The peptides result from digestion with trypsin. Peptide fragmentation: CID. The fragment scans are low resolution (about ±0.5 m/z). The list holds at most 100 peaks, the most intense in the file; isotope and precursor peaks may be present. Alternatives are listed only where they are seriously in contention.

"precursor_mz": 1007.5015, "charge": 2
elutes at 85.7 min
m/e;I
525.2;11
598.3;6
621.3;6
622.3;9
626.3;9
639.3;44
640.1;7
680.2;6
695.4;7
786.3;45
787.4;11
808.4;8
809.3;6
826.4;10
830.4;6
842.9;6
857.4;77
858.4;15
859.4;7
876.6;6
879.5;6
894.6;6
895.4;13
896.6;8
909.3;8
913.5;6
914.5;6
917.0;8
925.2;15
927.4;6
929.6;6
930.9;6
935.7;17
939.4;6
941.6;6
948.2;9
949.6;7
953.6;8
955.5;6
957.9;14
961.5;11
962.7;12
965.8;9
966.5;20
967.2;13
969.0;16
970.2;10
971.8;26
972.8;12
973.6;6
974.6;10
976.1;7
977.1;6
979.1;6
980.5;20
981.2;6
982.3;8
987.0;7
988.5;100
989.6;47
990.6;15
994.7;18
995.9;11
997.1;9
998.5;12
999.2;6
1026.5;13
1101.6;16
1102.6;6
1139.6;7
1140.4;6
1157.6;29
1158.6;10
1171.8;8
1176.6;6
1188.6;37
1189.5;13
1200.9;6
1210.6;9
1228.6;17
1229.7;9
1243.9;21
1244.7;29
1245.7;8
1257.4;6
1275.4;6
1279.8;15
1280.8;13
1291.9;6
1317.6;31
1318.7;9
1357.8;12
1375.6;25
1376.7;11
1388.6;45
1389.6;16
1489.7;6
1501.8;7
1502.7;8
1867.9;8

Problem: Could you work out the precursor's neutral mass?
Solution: By the relation M = (m/z − 1.00728) × 2, M is 2012.988 Da.

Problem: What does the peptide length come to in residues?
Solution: Residue count: 18.

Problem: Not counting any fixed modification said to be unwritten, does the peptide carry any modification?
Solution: No, there is none to report.

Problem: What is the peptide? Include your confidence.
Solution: VAINDIAESIMAFNTNYK, 0.99

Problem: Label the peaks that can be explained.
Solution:
988.5 → y8
857.4 → y7
989.6 → y8 isotope
1388.6 → y12
786.3 → y6
639.3 → y5
1188.6 → y10
1317.6 → y11
1157.6 → b11
1375.6 → b13
1228.6 → b12
1101.6 → y9
1389.6 → y12 isotope
858.4 → y7 isotope
957.9 → y17++
895.4 → b9-H2O
1189.5 → y10 isotope
1026.5 → b10
998.5 → prec-H2O++
1357.8 → b13-H2O
525.2 → y4
787.4 → y6 isotope
1376.7 → b13 isotope
826.4 → b8
1158.6 → b11 isotope
1229.7 → b12 isotope
1318.7 → y11 isotope
622.3 → y5-NH3
626.3 → b6
1210.6 → b12-H2O
896.6 → b9-H2O isotope
1867.9 → b17
1502.7 → y13 isotope
808.4 → b8-H2O
640.1 → y5 isotope
1501.8 → y13
1139.6 → b11-H2O
1140.4 → b11-H2O isotope
1102.6 → y9 isotope
1489.7 → b14
621.3 → y5-H2O
913.5 → b9
598.3 → a6

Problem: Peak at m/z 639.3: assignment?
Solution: m/z 639.3: y5, the last 5 residues (NTNYK), charge 1+.

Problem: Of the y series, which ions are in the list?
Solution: y4, y5, y6, y7, y8, y9, y10, y11, y12, y13 and y17.

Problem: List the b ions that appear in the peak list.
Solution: b6, b8, b9, b10, b11, b12, b13, b14 and b17.

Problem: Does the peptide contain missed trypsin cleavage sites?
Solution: Missed sites: 0.